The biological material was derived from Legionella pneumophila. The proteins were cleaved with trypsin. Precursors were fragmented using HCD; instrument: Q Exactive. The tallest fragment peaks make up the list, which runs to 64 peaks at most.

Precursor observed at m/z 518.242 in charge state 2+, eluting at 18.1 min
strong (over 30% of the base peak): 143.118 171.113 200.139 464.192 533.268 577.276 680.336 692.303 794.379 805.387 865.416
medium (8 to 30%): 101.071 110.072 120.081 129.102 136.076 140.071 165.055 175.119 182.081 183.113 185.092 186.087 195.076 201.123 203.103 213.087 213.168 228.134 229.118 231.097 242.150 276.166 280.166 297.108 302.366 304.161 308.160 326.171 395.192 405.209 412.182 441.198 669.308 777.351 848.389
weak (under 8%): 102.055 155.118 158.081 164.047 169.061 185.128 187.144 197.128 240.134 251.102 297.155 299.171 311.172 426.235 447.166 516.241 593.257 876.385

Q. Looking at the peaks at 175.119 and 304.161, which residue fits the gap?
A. The step is 129.042; glutamate (E) has residue mass 129.043 and matches it.

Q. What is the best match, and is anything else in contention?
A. ETLDIC[Carbamidomethyl]ER 99%

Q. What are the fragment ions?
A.
102.055  a1
175.119  y1
203.103  a2
213.087  b2-H2O
231.097  b2
304.161  y2
326.171  b3-H2O
441.198  b4-H2O
447.166  y3-NH3
464.192  y3
577.276  y4
692.303  y5
805.387  y6

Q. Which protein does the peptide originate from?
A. Lipopolysaccharide export system ATP-binding protein LptB (lptB, A0A2S6F1Q8), residues 199 to 206; it is shared, with other genes numbering 1.